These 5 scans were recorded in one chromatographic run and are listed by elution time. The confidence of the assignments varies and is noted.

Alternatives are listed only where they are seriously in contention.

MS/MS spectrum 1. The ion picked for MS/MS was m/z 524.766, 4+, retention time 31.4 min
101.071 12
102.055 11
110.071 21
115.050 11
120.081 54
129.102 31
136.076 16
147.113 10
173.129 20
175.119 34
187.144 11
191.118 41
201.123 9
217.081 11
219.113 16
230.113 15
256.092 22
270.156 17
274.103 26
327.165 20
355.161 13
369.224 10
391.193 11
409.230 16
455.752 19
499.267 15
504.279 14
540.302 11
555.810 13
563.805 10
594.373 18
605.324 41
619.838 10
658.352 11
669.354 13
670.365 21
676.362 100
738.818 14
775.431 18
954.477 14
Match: ASTLTEEGGGGGGGGGSVAPKPPR (weak, 60%)
Annotated peaks: 175.119 -> y1+, 369.224 -> y3+, 594.373 -> y5+, 540.302 -> y12++, 102.055 -> imm E

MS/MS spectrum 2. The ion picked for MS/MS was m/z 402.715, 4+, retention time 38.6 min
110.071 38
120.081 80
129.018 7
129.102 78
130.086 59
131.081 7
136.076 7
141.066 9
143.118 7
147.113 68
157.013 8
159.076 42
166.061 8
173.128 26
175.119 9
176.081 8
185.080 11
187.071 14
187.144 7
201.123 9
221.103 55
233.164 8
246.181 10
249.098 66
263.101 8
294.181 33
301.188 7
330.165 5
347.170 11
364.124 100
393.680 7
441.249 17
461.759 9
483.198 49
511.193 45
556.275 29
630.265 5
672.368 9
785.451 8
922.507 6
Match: DAASLEVHLSTHTVK (strong, 90%)
Annotated peaks: 147.113 -> y1+, 246.181 -> y2+, 672.368 -> y6+, 785.451 -> y7+, 922.507 -> y8+, 461.759 -> y8++, 187.071 -> b2+, 129.102 -> y1-H2O+, 130.086 -> y1-NH3+, 159.076 -> a2+, 330.165 -> int. SLE, 110.071 -> imm H

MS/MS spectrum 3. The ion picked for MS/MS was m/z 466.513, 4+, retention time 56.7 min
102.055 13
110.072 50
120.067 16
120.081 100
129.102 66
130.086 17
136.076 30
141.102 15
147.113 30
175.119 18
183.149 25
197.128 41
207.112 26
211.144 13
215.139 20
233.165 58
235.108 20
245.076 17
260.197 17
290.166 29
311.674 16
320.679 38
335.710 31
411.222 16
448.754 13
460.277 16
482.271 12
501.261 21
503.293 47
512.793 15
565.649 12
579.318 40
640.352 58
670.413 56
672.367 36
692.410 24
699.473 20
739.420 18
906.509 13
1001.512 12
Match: APIRPDIVN[Deamidated]FVHTNLR (strong, 85%)
Annotated peaks: 175.119 -> y1+, 503.293 -> y4+, 640.352 -> y5+, 320.679 -> y5++, 739.420 -> y6+, 1001.512 -> y8+, 501.261 -> y8++, 565.649 -> y14+++, 448.754 -> y15++++, 311.674 -> y5-H2O++, 141.102 -> a2+, 482.271 -> int. IRPD, 692.410 -> int. PIRPDI, 110.072 -> imm H, 120.081 -> imm F

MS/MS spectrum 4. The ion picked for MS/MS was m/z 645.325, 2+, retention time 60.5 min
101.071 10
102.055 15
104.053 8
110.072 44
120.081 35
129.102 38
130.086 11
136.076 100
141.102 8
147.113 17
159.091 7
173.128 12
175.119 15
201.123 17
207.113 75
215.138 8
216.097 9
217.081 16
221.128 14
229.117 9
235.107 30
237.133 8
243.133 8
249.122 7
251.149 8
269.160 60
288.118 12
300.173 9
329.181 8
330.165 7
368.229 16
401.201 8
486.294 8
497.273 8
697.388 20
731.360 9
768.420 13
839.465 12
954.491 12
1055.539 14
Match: AYTDAASLEVHL (very strong, 99%)
Annotated peaks: 269.160 -> y2+, 368.229 -> y3+, 497.273 -> y4+, 697.388 -> y6+, 768.420 -> y7+, 839.465 -> y8+, 954.491 -> y9+, 1055.539 -> y10+, 235.107 -> b2+, 251.149 -> y2-H2O+, 207.113 -> a2+, 173.128 -> int. SL-CO, 201.123 -> int. SL, 215.138 -> int. LE-CO, 217.081 -> int. TD, 229.117 -> int. EV, 237.133 -> int. VH, 243.133 -> int. LE, 288.118 -> int. TDA, 330.165 -> int. SLE, 401.201 -> int. ASLE, 102.055 -> imm E, 110.072 -> imm H, 136.076 -> imm Y

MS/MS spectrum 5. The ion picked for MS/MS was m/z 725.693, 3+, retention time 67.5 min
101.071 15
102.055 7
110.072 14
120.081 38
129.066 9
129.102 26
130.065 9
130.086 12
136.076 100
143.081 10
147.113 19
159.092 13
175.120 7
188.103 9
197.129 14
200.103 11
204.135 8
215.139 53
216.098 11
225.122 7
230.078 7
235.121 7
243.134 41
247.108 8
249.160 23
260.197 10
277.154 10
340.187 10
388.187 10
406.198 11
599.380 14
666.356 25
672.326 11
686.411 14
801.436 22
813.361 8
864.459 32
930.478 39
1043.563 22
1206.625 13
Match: NTN[Deamidated]GSQFFITTVPTPHLDGK (moderate, 80%)
Annotated peaks: 147.113 -> y1+, 204.135 -> y2+, 666.356 -> y6+, 864.459 -> y8+, 216.098 -> b2+, 129.102 -> y1-H2O+, 130.086 -> y1-NH3+, 188.103 -> a2+, 101.071 -> imm Q, 110.072 -> imm H, 120.081 -> imm F

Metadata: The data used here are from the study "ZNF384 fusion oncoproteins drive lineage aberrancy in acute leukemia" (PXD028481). The biological source of the sample is Homo sapiens. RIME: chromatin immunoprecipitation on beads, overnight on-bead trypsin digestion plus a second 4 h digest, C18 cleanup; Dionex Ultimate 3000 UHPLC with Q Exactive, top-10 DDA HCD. Conditions of this sample: extract: RIME chromatin immunoprecipitation. The sample was digested using trypsin. Tandem mass spectra were obtained on Q Exactive by means of HCD fragmentation.